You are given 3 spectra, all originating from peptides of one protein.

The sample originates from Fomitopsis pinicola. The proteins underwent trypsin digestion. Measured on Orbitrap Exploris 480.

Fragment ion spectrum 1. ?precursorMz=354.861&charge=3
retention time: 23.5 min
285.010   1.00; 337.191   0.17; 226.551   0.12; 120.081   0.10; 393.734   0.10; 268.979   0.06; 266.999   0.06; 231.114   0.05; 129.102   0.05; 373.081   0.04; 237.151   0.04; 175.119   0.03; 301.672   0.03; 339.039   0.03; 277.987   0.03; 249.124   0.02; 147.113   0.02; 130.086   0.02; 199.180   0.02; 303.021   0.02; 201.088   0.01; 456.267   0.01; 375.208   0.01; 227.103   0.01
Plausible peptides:
1) EFLAEAARR (99%)
Assigned peaks: 175.119 (y1 +R), 237.151 (y4^2+ +AAR), 301.672 (y5^2+ +E), 337.191 (y6^2+ +A), 393.734 (y7^2+ +L), 456.267 (y4-NH3), 249.124 (a2), 120.081 (imm. F)

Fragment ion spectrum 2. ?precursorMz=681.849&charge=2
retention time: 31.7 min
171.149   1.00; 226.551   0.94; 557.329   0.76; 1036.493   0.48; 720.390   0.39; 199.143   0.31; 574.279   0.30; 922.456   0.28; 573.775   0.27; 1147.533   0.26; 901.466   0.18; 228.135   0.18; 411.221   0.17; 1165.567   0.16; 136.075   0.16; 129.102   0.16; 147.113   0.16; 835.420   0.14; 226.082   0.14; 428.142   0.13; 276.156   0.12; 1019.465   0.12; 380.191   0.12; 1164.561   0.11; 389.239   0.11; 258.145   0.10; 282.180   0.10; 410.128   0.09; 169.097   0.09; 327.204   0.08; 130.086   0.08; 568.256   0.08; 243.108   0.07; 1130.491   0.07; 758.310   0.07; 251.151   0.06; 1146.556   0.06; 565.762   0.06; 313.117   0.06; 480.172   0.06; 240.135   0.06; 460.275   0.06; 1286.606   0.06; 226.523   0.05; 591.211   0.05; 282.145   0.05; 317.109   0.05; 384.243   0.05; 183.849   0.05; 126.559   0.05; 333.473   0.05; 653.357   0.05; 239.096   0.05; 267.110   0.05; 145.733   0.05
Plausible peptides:
1) VVQNSDYPALEK (99%)
Assigned peaks: 147.113 (y1 +K), 276.156 (y2 +E), 389.239 (y3 +L), 460.275 (y4 +A), 557.329 (y5 +P), 720.390 (y6 +Y), 835.420 (y7 +D), 922.456 (y8 +S), 1036.493 (y9 +N), 1164.561 (y10 +Q), 199.143 (b2 +VV), 327.204 (b3 +Q), 129.102 (y1-H2O), 130.086 (y1-NH3), 258.145 (y2-H2O), 1019.465 (y9-NH3), 1146.556 (y10-H2O), 1147.533 (y10-NH3), 573.775 (y10-H2O^2+), 171.149 (a2), 169.097 (internal PA), 228.135 (internal VQ), 243.108 (internal QN), 282.180 (internal PAL), 317.109 (internal NSD), 411.221 (internal PALE), 480.172 (internal NSDY), 136.075 (imm. Y), 574.279 (y10-H2O^2+ isotope), 1165.567 (y10 isotope)

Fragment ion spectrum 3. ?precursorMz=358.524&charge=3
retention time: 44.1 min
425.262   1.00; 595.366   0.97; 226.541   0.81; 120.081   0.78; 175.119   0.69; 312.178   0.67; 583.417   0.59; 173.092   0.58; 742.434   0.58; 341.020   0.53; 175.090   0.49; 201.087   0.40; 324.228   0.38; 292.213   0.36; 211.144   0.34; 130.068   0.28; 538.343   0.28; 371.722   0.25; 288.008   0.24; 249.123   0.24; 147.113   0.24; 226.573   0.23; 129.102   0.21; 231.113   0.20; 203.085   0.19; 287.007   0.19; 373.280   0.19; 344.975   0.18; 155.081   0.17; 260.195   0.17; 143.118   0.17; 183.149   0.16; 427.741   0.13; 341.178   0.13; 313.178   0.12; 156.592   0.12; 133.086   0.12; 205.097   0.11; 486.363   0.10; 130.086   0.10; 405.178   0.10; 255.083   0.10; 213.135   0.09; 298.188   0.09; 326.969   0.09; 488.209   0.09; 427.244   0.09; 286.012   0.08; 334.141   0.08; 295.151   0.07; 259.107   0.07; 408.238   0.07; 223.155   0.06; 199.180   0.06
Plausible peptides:
1) MAEFGILHR (99%)
Assigned peaks: 175.119 (y1 +R), 312.178 (y2 +H), 156.592 (y2^2+), 425.262 (y3 +L), 213.135 (y3^2+), 538.343 (y4 +I), 595.366 (y5 +G), 298.188 (y5^2+), 742.434 (y6 +F), 371.722 (y6^2+), 203.085 (b2 +MA), 295.151 (y2-NH3), 408.238 (y3-NH3), 175.090 (a2), 173.092 (internal AE-CO), 201.087 (internal AE), 205.097 (internal FG), 334.141 (internal EFG), 405.178 (internal AEFG), 120.081 (imm. F)

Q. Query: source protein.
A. Probable threonine--tRNA ligase, cytoplasmic (FOMPIDRAFT_1026618, S8F2H6, Fomitopsis schrenkii).

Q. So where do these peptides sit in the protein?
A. VVQNSDYPALEK (190-201), EFLAEAARR (311-319), MAEFGILHR (432-440).

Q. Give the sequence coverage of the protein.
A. They cover 30 of 728 residues (4%).